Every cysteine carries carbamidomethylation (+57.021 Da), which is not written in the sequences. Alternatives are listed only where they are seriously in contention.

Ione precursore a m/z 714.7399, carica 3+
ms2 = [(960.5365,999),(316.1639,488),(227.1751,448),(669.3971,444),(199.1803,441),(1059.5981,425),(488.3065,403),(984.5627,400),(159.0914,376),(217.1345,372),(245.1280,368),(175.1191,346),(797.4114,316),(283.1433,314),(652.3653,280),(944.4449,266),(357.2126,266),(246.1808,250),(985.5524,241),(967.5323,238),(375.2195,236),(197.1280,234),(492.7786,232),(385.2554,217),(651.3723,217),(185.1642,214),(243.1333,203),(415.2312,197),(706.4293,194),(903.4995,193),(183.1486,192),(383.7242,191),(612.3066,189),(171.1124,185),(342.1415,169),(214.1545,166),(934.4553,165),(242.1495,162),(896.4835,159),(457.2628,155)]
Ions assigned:
- y_2 +VK, 246.1808
- y_3 +E, 375.2195
- y_4 +I, 488.3065
- y_8, 903.4995
- y_9 +G, 960.5365
- y_10 +V, 1059.5981
- b_2 +QL, 242.1495
- b_6, 669.3971
- b_7^2 +P, 383.7242
- b_8^2 +F, 457.2628
- b_9 +A, 984.5627
- b_9^2, 492.7786
- y_3-18, 357.2126
- b_6-18, 651.3723
- b_6-17, 652.3653
- b_8-17, 896.4835
- b_9-17, 967.5323
- a_2, 214.1545
- internal AV, 171.1124
- internal VP, 197.1280
- internal II-28, 199.1803
- internal PF-28, 217.1345
- internal II, 227.1751
- internal IE, 243.1333
- internal PF, 245.1280
- internal PFA, 316.1639
- internal AVPF, 415.2312
Call: QLKEAVPFAVVGSNTIIEVK, probable, 90%
Mods: none
Error: -5.5 ppm
Explained intensity: 72%
Cleavages seen: 11 of 19
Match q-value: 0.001
Protein match: Septin (DPMN_013762, A0A9D4N610)
Protein positions: 285-304

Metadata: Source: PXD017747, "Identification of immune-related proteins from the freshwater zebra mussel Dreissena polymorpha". Taxon: Dreissena polymorpha. The proteins were cleaved with trypsin. The mass spectrometer was Q Exactive HF.